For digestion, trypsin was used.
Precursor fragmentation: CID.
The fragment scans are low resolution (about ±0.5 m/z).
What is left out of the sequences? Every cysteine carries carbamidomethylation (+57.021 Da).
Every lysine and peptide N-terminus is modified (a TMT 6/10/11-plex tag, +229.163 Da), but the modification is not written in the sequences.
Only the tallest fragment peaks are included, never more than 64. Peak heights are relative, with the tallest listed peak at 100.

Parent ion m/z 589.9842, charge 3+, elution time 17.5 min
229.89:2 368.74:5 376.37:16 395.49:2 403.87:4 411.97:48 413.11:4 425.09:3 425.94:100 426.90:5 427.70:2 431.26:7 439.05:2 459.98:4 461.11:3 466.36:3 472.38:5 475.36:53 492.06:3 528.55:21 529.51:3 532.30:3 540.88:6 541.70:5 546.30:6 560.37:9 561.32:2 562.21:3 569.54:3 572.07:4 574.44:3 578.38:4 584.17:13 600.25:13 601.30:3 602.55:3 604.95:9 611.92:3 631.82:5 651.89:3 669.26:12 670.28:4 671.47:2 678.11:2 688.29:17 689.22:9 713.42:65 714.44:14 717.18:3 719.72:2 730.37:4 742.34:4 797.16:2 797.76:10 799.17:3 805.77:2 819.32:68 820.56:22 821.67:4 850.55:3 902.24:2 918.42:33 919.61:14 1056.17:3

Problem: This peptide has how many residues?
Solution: Peptide length = 12 residues.

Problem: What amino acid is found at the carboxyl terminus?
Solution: R (arginine).

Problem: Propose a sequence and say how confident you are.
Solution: LEQLHVMQEQQR [99%]

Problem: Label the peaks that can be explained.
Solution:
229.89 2 ?
368.74 5 ?
376.37 16 ?
395.49 2 ?
403.87 4 ?
411.97 48 ?
413.11 4 ?
425.09 3 ?
425.94 100 b5++
426.90 5 ?
427.70 2 ?
431.26 7 y3+
439.05 2 ?
459.98 4 ?
461.11 3 ?
466.36 3 ?
472.38 5 b2+
475.36 53 b6++
492.06 3 ?
528.55 21 y8++
529.51 3 ?
532.30 3 ?
540.88 6 b7++
541.70 5 ?
546.30 6 ?
560.37 9 y4+
561.32 2 y4+ iso1
562.21 3 ?
569.54 3 ?
572.07 4 ?
574.44 3 ?
578.38 4 ?
584.17 13 precursor-H2O+++
600.25 13 b3+
601.30 3 b3+ iso1
602.55 3 ?
604.95 9 b8++
611.92 3 ?
631.82 5 ?
651.89 3 ?
669.26 12 b9++
670.28 4 ?
671.47 2 ?
678.11 2 ?
688.29 17 y5+
689.22 9 y5+ iso1
713.42 65 b4+ or y11++
714.44 14 ?
717.18 3 ?
719.72 2 ?
730.37 4 ?
742.34 4 ?
797.16 2 ?
797.76 10 b11++
799.17 3 ?
805.77 2 ?
819.32 68 y6+
820.56 22 ?
821.67 4 ?
850.55 3 b5+
902.24 2 ?
918.42 33 y7+
919.61 14 y7+ iso1
1056.17 3 ?

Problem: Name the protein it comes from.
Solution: SCY1-like protein 2 (Scyl2, Q8CFE4, Mus musculus), residues 610 to 621.

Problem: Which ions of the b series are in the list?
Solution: b2, b3, b5, b6, b7, b8, b9 and b11.

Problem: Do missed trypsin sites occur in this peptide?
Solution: Zero missed sites.